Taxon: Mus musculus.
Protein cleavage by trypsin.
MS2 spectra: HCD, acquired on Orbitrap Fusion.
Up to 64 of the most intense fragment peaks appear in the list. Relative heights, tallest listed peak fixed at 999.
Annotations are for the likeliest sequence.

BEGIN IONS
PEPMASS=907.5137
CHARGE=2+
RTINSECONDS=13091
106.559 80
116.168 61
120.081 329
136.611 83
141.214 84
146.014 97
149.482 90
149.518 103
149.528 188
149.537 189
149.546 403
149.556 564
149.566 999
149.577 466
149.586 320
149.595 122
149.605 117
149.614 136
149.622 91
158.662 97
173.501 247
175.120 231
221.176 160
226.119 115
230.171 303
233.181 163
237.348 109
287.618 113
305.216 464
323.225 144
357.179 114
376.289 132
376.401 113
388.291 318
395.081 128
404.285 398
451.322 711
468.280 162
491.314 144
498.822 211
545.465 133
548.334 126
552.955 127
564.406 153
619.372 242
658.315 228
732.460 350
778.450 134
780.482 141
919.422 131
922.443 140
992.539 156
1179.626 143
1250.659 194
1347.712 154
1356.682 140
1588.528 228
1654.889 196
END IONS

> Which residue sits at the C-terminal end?
Residue: lysine (K).

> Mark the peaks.
- 451.32: y1 +K(tmtpro)
- 404.29: b1 +(tmtpro)-V
- 491.31: b2 +S
- 619.37: b3 +Q
- 732.46: b4 +L
- 992.54: b6 +ME
- 548.33: y2-NH3
- 376.29: a1
- 305.22: whole tag

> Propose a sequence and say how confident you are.
(tmtpro)-VSQLMEWANK(tmtpro) - 0.98

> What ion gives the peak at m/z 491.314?
Peak m/z 491.314 -> b2: the first 2 residues (VS), charge 1+.

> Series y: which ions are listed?
y1.

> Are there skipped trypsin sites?
Missed sites: 0.